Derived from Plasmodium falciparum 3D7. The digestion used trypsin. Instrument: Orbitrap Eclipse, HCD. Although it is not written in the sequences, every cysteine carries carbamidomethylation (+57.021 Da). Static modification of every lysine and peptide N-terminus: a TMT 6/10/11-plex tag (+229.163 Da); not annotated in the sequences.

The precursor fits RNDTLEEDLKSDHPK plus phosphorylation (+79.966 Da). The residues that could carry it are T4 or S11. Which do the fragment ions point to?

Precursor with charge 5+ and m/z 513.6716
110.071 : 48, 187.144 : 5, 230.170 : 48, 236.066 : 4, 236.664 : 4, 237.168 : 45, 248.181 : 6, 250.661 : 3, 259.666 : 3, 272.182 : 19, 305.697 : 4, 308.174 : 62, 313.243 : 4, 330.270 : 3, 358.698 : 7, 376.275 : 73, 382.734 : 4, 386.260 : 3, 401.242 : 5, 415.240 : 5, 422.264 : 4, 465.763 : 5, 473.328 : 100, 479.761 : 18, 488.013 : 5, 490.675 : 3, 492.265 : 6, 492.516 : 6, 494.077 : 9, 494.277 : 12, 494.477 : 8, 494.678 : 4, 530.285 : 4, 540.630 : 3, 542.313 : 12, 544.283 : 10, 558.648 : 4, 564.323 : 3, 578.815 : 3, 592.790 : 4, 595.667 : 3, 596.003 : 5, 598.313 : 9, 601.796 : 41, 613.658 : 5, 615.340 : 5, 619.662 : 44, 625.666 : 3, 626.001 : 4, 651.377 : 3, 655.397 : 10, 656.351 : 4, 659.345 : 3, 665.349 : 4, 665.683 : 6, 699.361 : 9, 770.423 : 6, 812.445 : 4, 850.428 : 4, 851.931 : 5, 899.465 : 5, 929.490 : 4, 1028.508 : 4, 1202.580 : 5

S11, not T4, is consistent with b6(2+) at 479.761, b7(2+) at 544.283 and b8(2+) at 601.796. The modified site is S11, giving RNDTLEEDLKS(+79.97)DHPK.

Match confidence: 0.99
Ion assignments: y2 = 473.328, y1 = 376.275, b3(2+) = 308.174, Imm-H = 110.071, whole tag = 230.170, y2(2+) = 237.168, b8(2+) = 601.796, b6(2+) = 479.761, precursor-98(5+) 13C = 494.277, b7(2+) = 544.283, b3-17 = 598.313, precursor-98(5+) = 494.077, b4-17 = 699.361, precursor-98(5+) 13C2 = 494.477, b4(2+) = 358.698, b3 = 615.340, b8 = 1202.580, b5(2+) = 415.240, y3(2+) = 305.697, b8-18(2+) = 592.790, b5-17 = 812.445, precursor-98(5+) 13C3 = 494.678, b2(2+) = 250.661